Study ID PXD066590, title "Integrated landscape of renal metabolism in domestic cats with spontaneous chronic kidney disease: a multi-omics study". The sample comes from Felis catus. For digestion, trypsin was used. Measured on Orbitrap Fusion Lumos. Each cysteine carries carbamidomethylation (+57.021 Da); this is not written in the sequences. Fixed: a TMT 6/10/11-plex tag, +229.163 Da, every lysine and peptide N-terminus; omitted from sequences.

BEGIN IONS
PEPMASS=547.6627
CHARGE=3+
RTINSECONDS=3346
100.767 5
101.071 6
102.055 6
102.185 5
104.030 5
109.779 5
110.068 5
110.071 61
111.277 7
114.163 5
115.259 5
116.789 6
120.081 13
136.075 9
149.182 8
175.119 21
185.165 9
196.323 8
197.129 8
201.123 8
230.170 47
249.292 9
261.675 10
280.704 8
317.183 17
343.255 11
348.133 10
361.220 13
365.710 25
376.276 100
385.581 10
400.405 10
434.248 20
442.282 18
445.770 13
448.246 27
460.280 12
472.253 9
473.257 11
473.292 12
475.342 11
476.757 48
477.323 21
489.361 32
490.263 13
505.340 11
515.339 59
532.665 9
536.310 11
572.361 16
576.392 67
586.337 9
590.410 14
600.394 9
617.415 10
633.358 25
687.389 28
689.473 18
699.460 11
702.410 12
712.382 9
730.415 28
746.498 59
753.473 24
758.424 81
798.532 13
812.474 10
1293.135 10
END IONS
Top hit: QDLTAHGISIK - 99%
Modifications: only the fixed ones; Precursor error: -0.0 ppm; Cleavages seen: 9 of 10; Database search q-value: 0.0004; From protein: cysteine--tRNA ligase (CARS2, A0ABI7WHH2); Protein's organism: Felis catus; Observed mass: 1639.966 Da; Order not shown by the fragments: Q1-D2
Peak labels: 101.071 = immonium Q, 110.071 = immonium H, 201.123 = internal IS, 230.170 = whole tag, 376.276 = y1, 442.282 = y6(2+), 448.246 = b6(2+), 473.257 = b2, 476.757 = b7(2+), 489.361 = y2, 576.392 = y3, 586.337 = b3, 633.358 = b10(2+), 687.389 = b4, 689.473 = y4, 746.498 = y5, 758.424 = b5